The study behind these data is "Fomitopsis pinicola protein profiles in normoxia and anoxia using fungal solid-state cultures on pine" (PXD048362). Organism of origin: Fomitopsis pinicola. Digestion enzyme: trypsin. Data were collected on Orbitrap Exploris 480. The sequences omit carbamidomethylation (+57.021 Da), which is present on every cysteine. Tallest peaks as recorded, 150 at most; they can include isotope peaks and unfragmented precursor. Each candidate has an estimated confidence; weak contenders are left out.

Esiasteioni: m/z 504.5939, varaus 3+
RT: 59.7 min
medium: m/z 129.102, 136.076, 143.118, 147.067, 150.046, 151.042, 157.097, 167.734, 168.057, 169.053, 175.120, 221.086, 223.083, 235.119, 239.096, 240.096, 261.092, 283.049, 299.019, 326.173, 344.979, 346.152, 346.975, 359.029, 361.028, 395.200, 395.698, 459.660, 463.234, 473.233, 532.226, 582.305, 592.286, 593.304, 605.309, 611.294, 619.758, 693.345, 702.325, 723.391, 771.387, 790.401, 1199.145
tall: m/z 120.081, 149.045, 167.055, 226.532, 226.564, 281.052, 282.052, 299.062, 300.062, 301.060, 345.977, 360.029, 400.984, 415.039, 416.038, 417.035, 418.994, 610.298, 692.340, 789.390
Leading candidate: HPEVFIPSGIMER, very strong
Elemental formula: C68H106N18O19S; Error: -0.2 ppm; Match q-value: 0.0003
Explained peaks: 120.081 is F immonium | 175.120 is y1 | 235.119 is b2 | 326.173 is internal PEV | 346.152 is b3-H2O | 395.200 is y7++ | 395.698 is y7++ iso1 | 463.234 is b4 | 582.305 is a5 | 592.286 is b5-H2O | 605.309 is y5 | 610.298 is b5 | 692.340 is y6 | 693.345 is y6 iso1 | 723.391 is b6 | 771.387 is y7-H2O | 789.390 is y7